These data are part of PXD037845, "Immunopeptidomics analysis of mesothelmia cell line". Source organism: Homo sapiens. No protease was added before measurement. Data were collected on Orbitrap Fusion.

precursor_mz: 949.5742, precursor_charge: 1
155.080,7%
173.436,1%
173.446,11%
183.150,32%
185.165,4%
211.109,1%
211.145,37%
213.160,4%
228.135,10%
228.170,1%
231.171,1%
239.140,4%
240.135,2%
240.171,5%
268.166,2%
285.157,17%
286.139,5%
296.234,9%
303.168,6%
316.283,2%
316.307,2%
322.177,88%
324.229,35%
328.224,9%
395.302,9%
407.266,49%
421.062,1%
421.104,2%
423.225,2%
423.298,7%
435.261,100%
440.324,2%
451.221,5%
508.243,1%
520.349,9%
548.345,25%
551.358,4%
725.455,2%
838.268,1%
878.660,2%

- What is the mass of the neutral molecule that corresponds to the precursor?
  First m/z − 1.00728, then × 1: 948.567 Da.

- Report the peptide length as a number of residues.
  It has 9 residues.

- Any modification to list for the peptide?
  Yes, the peptide carries cyclisation to pyroglutamate on the N-terminus.

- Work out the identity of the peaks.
  - y3 +QGV, 303.17
- y7, 725.46
- b3 +[Gln->pyro-Glu]-QIP, 322.18
- b4 +L, 435.26
- b5 +L, 548.35
- y3-H2O, 285.16
- a4, 407.27
- a5, 520.35
- internal IP-CO, 183.15
- internal LV-CO, 185.17
- internal IP, 211.15
- internal LV, 213.16
- internal VQ, 228.14
- internal IPL, 324.23
- internal PLLV, 423.30
- internal PLLVQ, 551.36

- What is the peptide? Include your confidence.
  [Gln->pyro-Glu]-QIPLLVQGV
Reliability: 0.98

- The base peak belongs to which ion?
  The m/z 435.261 peak is b4, meaning the first 4 residues (QIPL), charge 1+.